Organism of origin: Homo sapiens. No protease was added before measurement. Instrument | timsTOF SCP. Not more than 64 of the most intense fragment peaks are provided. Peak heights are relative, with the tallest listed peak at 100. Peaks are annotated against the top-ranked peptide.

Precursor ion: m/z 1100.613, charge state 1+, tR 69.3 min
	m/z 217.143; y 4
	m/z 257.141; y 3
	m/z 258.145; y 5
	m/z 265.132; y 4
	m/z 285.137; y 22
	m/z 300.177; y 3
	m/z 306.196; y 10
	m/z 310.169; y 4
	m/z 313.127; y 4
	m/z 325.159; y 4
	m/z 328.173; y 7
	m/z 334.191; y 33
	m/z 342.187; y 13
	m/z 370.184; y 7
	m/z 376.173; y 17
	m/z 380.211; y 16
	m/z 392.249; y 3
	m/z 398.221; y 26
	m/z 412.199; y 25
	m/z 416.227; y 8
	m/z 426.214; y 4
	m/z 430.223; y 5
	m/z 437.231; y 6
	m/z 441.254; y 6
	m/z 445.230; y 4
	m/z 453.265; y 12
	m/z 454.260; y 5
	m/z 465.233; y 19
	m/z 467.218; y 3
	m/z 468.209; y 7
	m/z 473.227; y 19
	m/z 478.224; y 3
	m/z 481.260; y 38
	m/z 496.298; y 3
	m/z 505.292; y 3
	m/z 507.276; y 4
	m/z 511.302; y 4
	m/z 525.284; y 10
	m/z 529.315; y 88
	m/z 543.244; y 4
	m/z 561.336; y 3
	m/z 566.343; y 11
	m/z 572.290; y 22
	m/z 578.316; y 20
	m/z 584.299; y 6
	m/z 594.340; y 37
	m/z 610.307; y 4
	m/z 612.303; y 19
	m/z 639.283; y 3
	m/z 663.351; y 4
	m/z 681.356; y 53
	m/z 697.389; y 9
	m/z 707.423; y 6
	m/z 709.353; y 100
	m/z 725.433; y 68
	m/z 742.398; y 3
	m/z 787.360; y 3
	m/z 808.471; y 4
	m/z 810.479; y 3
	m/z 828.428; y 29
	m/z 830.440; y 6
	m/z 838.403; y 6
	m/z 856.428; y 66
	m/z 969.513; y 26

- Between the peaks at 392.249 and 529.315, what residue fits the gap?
  The two peaks differ by 137.066; this matches histidine (H), residue mass 137.059.

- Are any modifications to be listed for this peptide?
  No reportable modification.

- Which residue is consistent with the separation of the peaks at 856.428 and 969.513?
  Delta = 113.085; match: leucine or isoleucine (L/I) (residue mass 113.084).

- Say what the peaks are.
  217.143,a2
257.141,int. HF-28
285.137,int. HF
328.173,int. MPV
334.191,int. PVH
342.187,int. LMP
376.173,b3
392.249,y3
398.221,int. HFL
441.254,int. LMPV
445.230,a4
465.233,int. MPVH
473.227,b4
481.260,int. PVHF
511.302,y4-18
529.315,y4
572.290,b5
594.340,int. PVHFL
681.356,a6
709.353,b6
725.433,y6
828.428,a7
838.403,b7-18
856.428,b7
969.513,b8

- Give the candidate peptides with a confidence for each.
  MLMPVHFLL - 99%

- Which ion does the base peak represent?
  m/z 709.353 = b6; the first 6 residues (MLMPVH), charge 1+.

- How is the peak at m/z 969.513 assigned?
  The peak at m/z 969.513 is the ion b8, which here means the first 8 residues (MLMPVHFL), charge 1+.

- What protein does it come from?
  Urocortin-3 (UCN3, Q969E3), residues 1 to 9.

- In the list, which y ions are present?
  y3, y4 and y6.